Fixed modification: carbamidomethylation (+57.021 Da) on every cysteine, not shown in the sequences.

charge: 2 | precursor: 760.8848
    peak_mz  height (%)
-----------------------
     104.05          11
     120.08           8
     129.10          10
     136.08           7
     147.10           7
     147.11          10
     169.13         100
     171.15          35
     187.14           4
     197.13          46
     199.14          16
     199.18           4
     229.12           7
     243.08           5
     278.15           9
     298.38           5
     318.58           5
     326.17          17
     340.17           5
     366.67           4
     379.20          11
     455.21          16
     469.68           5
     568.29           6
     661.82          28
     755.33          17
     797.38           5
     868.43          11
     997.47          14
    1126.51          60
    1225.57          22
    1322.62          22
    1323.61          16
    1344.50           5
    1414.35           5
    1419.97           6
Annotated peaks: y1 +K 147.11; y2 +M 278.15; y3 +T 379.20; y6 +NDF 755.33; y7 +L 868.43; y8 +E 997.47; y9 +E 1126.51; y10 +V 1225.57; y11 +P 1322.62; y11 2+ 661.82; b2 +VV 199.14; y1-H2O 129.10; a2 171.15; internal VP-CO 169.13; internal VP 197.13; internal VE 229.12; internal PVE 326.17; internal PVEE 455.21; internal PVEEL 568.29; immonium M 104.05; immonium F 120.08
Possible identities:
* VVPVEELNDFTMK (secure, 99%)
Modifications: none
Molecular formula: C68H109N15O22S
Calculated monoisotopic mass: 1519.7592 Da
Error: -2.7 ppm
Explained intensity: 85%
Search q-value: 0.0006
Measured neutral mass: 1519.755 Da

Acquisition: Digestion: trypsin. Fragmentation: HCD; instrument: Q Exactive HF.